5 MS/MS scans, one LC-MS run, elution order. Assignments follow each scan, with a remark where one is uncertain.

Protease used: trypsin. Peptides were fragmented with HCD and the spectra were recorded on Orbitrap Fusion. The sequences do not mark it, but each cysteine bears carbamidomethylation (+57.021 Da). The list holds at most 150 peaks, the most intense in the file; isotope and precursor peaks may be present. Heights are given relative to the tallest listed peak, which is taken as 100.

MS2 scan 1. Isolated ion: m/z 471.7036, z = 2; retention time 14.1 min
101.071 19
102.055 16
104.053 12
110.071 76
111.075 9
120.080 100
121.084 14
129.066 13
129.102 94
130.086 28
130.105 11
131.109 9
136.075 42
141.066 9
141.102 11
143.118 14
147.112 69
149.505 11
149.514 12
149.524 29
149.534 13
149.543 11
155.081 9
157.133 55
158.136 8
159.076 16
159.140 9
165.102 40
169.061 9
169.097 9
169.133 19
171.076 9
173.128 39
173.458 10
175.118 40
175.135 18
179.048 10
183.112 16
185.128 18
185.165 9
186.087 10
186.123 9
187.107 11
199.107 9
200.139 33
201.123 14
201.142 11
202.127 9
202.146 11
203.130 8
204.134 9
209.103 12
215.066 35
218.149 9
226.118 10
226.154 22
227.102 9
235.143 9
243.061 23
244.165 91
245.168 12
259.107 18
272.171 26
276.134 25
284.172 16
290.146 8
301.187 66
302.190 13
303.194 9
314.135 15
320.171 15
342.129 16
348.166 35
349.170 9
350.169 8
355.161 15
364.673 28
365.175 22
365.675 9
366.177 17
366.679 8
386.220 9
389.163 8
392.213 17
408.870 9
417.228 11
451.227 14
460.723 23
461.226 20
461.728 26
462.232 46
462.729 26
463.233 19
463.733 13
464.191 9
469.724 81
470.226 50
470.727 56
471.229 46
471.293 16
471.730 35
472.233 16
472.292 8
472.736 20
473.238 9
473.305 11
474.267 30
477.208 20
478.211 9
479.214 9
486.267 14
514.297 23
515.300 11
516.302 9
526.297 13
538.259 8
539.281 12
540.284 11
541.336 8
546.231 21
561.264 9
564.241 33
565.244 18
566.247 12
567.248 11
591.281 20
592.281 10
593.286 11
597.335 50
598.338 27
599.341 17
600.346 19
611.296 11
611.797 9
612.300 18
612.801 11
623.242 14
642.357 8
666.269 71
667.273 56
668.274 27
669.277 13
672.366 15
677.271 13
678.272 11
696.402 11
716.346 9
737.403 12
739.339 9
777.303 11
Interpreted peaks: no ion series assigned
Proposed peptides: not identified
Neutral mass: 941.393 Da

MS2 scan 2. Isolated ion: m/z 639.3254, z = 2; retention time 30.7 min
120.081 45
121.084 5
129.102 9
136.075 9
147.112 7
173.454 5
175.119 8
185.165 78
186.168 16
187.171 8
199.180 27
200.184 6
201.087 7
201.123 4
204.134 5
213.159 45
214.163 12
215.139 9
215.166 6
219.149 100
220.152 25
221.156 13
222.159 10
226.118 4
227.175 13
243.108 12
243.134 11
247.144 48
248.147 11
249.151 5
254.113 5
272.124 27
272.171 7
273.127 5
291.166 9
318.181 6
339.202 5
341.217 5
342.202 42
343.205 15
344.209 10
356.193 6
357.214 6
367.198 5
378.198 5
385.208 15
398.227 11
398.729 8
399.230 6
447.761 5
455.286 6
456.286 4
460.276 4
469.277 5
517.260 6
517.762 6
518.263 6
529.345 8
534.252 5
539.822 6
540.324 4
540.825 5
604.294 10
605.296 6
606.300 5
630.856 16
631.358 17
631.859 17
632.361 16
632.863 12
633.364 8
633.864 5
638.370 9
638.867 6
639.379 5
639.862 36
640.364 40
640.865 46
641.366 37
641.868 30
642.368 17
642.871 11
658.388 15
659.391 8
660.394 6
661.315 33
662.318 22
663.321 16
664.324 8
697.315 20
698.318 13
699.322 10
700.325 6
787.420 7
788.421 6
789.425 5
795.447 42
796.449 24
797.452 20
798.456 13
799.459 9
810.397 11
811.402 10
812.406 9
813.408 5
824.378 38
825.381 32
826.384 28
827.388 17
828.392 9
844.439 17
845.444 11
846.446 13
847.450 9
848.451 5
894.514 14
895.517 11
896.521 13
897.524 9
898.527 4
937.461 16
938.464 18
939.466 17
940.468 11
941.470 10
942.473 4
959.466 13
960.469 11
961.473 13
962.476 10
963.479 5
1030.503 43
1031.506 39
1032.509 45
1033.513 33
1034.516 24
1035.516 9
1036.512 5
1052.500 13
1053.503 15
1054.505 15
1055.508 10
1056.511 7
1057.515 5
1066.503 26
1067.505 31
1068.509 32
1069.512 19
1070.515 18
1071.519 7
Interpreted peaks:
147.112,y1 +K
460.276,y4 +AEL
959.466,y9
1030.503,y10 +A
247.144,b2 +FV
318.181,b3 +A
129.102,y1-H2O
378.198,y7-H2O++
219.149,a2
120.081,imm(F)
121.084,imm(F) iso1
220.152,a2 iso1
248.147,b2 iso1
960.469,y9 iso1
961.473,y9 iso2
962.476,y9 iso3
1031.506,y10 iso1
1032.509,y10 iso2
1033.513,y10 iso3
Proposed peptides:
  FVAEGPTDAELK at M+1, low
Neutral mass: 1276.636 Da (M+1 peak)

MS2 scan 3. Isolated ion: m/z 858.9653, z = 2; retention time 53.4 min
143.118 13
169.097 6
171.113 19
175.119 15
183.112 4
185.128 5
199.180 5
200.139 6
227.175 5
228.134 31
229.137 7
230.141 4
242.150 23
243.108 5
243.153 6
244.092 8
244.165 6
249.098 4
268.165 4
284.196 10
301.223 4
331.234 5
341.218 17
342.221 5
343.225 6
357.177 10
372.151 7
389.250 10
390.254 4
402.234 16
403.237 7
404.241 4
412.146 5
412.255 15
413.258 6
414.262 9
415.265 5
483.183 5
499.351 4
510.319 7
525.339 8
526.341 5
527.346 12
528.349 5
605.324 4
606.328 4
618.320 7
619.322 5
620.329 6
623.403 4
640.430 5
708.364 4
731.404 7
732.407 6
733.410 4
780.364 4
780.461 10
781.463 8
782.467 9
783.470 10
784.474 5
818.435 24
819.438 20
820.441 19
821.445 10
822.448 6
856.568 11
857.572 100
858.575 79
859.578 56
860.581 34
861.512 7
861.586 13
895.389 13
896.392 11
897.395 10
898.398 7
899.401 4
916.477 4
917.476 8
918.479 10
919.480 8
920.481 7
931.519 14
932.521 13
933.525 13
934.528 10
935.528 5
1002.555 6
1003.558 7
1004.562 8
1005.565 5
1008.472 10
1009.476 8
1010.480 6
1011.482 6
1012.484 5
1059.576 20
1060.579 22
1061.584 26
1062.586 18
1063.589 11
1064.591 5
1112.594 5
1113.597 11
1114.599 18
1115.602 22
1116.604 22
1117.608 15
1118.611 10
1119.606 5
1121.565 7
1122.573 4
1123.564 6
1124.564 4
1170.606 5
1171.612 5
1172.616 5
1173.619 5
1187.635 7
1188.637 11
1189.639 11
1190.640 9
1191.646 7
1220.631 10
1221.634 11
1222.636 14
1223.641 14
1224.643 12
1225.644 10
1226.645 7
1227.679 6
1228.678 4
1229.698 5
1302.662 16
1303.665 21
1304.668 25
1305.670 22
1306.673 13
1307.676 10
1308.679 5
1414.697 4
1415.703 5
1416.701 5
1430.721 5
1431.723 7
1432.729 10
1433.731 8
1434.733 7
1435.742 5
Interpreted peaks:
175.119,y1 +R
389.250,y3 +TL
618.320,y5 +ND
731.404,y6 +L
818.435,y7 +S
931.519,y8 +L
1002.555,y9 +A
1059.576,y10 +G
1187.635,y11 +Q
1302.662,y12 +D
1430.721,y13 +Q
171.113,b2 +AV
284.196,b3 +I
412.255,b4 +Q
1170.606,y11-NH3
143.118,a2
242.150,internal-GAL
341.218,internal-VIQ
357.177,internal-IQD
372.151,internal-QDQ
243.153,internal-GAL iso1
342.221,internal-VIQ iso1
390.254,y3 iso1
413.258,b4 iso1
619.322,y5 iso1
620.329,y5 iso2
732.407,y6 iso1
733.410,y6 iso2
819.438,y7 iso1
820.441,y7 iso2
821.445,y7 iso3
932.521,y8 iso1
933.525,y8 iso2
934.528,y8 iso3
1003.558,y9 iso1
1004.562,y9 iso2
1005.565,y9 iso3
1060.579,y10 iso1
1061.584,y10 iso2
1062.586,y10 iso3
1171.612,y11-NH3 iso1
1172.616,y11-NH3 iso2
1173.619,y11-NH3 iso3
1188.637,y11 iso1
1189.639,y11 iso2
1190.640,y11 iso3
1303.665,y12 iso1
1304.668,y12 iso2
1305.670,y12 iso3
1431.723,y13 iso1
1432.729,y13 iso2
1433.731,y13 iso3
Proposed peptides:
  AVIQDQGALSLNDTLR at M+3, high
Formula: C72H124N22O26
Backbone bonds with an ion: 12 of 15
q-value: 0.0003
Neutral mass: 1715.916 Da (M+3 peak)
Order taken from the database: A1-V2, N12-D13, T14-L15

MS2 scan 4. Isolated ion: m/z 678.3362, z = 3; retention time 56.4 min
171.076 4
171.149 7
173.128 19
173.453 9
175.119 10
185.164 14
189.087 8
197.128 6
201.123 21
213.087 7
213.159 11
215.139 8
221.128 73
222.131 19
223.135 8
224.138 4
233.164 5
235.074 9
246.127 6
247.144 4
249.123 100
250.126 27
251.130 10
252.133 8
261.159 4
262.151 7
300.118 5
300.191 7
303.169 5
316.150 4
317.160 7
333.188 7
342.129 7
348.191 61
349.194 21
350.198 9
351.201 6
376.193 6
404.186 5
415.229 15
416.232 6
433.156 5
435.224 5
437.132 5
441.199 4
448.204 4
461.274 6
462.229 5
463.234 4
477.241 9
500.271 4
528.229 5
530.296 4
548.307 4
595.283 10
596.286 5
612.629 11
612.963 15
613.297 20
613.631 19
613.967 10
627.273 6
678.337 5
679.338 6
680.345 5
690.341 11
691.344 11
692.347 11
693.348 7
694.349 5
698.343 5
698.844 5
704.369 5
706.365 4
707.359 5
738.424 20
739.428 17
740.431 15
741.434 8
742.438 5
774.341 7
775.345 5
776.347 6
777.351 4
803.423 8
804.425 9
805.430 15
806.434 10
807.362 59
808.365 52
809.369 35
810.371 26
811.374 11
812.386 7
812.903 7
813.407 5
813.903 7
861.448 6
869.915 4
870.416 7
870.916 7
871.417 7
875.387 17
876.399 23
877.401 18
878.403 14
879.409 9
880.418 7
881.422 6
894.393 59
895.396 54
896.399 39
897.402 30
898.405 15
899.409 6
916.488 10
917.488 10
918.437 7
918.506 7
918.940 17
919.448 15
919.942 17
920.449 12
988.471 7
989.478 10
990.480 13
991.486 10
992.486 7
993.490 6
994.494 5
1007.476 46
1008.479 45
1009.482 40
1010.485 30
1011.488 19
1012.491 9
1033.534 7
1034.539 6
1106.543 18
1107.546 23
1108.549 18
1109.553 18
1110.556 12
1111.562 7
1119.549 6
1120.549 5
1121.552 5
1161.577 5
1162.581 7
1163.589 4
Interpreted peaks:
175.119,y1 +R
262.151,y2 +S
690.341,y6
213.087,b2 +DP
300.118,b3 +S
1106.543,b10
1121.552,y10-NH3
774.341,b7-NH3
875.387,b8-NH3
691.344,y6 iso1
692.347,y6 iso2
693.348,y6 iso3
775.345,b7-NH3 iso1
776.347,b7-NH3 iso2
777.351,b7-NH3 iso3
1107.546,b10 iso1
1108.549,b10 iso2
1109.553,b10 iso3
Proposed peptides:
  DPSATRYTTISFDEAISR at M+3, low
Neutral mass: 2031.987 Da (M+3 peak)

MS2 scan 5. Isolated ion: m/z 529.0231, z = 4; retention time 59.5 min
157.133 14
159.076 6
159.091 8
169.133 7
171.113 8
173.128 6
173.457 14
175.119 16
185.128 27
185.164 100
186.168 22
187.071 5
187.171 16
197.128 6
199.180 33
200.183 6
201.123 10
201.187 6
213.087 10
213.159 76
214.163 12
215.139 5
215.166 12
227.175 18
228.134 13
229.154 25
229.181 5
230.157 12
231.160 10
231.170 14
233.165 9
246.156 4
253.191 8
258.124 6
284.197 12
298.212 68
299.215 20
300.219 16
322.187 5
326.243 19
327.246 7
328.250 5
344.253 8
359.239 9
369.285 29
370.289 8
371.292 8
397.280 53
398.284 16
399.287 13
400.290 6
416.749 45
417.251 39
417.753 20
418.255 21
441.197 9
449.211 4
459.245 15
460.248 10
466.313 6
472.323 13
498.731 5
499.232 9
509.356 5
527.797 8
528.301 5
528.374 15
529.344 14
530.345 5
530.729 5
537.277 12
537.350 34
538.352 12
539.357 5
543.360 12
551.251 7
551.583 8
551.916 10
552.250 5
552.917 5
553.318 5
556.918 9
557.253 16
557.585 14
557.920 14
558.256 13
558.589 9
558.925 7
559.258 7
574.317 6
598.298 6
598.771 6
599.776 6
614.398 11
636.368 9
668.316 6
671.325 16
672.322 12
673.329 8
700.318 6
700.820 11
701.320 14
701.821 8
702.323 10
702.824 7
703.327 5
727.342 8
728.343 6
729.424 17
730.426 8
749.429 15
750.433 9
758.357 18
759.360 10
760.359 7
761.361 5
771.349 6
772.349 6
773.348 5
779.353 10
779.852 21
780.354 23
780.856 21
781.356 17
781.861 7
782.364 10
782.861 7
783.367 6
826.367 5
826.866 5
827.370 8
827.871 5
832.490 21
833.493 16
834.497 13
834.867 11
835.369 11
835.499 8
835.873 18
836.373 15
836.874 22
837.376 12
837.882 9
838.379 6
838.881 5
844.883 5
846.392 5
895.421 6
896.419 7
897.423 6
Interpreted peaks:
175.119,y1 +R
322.187,y2 +F
459.245,y3 +H
671.325,y5 +PD
758.357,y6 +S
895.421,y7 +H
700.318,y11++
779.353,y13++ +GT
213.159,b2 +VL
326.243,b3 +L
834.867,y14-NH3++
185.164,a2
159.091,imm(W)
186.168,a2 iso1
214.163,b2 iso1
327.246,b3 iso1
672.322,y5 iso1
673.329,y5 iso2
700.820,y11++ iso1
701.320,y11++ iso2
701.821,y11++ iso3
759.360,y6 iso1
760.359,y6 iso2
761.361,y6 iso3
779.852,y13++ iso1
780.354,y13++ iso2
780.856,y13++ iso3
835.369,y14-NH3++ iso1
835.873,y14-NH3++ iso2
836.373,y14-NH3++ iso3
896.419,y7 iso1
897.423,y7 iso2
Proposed peptides:
  VLLVQGTGFNWHSPDHFR at M+3, high
Formula: C98H140N28O25
Backbone bonds with an ion: 10 of 17
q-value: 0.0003
Neutral mass: 2112.063 Da (M+3 peak)
Order taken from the database: V1-L2, V4-Q5, G6-T7, G8-W11, P14-D15